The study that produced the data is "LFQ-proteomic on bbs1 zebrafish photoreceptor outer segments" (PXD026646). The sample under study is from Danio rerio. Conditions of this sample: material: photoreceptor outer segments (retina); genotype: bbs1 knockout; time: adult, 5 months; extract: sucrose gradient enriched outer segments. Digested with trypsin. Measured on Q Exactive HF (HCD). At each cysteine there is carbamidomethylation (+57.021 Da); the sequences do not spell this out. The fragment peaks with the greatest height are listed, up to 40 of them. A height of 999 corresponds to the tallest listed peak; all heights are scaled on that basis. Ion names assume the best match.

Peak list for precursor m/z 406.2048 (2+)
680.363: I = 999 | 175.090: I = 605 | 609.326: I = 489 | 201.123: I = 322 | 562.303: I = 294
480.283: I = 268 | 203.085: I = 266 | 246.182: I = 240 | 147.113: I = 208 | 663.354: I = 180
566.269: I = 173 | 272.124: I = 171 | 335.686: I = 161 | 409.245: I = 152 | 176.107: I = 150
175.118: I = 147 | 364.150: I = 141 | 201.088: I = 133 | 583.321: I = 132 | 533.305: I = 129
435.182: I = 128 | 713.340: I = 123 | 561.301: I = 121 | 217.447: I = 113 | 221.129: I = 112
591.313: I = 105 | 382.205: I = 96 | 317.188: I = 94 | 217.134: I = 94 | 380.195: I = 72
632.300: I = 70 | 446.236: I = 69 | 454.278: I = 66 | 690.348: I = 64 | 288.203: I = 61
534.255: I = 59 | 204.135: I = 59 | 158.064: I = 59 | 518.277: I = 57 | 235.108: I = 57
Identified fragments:
147.11  y1+
175.09  a2+
201.09  int. AE
203.09  b2+
235.11  int. AY
246.18  y2+
272.12  int. AEA
364.15  int. EAY
409.25  y3+
480.28  y4+
591.31  y5-H2O+
609.33  y5+
680.36  y6+
Likeliest peptide: MAEAYVK, confident
Molecular formula: C36H58N8O11S | Theoretical neutral mass: 810.3946 Da | Error: +0.6 ppm | Bond coverage: 6 of 6 | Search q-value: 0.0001 | Order not fixed by the main ion series: none